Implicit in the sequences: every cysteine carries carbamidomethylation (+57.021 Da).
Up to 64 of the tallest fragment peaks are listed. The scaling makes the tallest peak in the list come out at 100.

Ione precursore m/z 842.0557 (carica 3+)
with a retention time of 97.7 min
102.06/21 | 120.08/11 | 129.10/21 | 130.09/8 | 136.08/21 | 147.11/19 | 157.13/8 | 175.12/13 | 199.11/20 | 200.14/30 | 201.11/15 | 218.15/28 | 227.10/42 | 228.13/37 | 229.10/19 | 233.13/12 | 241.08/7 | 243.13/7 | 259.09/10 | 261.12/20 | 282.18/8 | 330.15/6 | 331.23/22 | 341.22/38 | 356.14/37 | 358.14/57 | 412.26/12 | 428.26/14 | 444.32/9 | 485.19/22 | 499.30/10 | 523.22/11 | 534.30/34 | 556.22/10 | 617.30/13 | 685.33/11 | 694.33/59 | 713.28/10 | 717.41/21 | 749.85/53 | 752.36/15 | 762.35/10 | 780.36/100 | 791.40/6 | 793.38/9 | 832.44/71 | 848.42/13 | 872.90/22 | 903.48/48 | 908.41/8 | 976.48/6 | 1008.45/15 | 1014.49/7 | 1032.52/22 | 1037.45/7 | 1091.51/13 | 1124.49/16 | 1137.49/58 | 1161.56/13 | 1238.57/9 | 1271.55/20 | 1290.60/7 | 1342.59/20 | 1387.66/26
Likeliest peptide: KMDELYPMEPEEEAN[+0.9840]GSEILAK (99%)
Elemental formula: C108H170N24O41S2
Calculated mass: 2523.1397 Da
Mass error: +2.2 ppm
Intensity explained: 76%
Protein's organism: Homo sapiens
Ions assigned: 147.11 = y1; 218.15 = y2; 331.23 = y3; 444.32 = y4; 717.41 = y7; 832.44 = y8; 903.48 = y9; 1032.52 = y10; 1161.56 = y11; 1290.60 = y12; 1387.66 = y13; 694.33 = y13(2+); 872.90 = y16(2+); 617.30 = b5; 780.36 = b6; 1008.45 = b8; 1137.49 = b9; 129.10 = y1-H2O; 130.09 = y1-NH3; 200.14 = y2-H2O; 685.33 = y13-H2O(2+); 749.85 = y14-H2O(2+); 1124.49 = y20-NH3(2+); 358.14 = b3-NH3; 762.35 = b6-H2O; 752.36 = a6; 199.11 = int. EP-CO; 201.11 = int. PM-CO; 227.10 = int. EP; 229.10 = int. PM; 233.13 = int. YP-CO; 241.08 = int. EE-H2O; 243.13 = int. EL; 259.09 = int. EE; 261.12 = int. YP; 356.14 = int. EPE; 485.19 = int. EPEE; 556.22 = int. PEEEA; 713.28 = int. PMEPEE; 102.06 = imm. E; 136.08 = imm. Y

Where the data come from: The biological source of the sample is Homo sapiens. Experimental condition: method: strong cation exchange fractionation; extract: strong cation exchange peptide fraction; fraction: SCX fraction 4. Proteins were digested with trypsin. Ion dissociation was performed by HCD.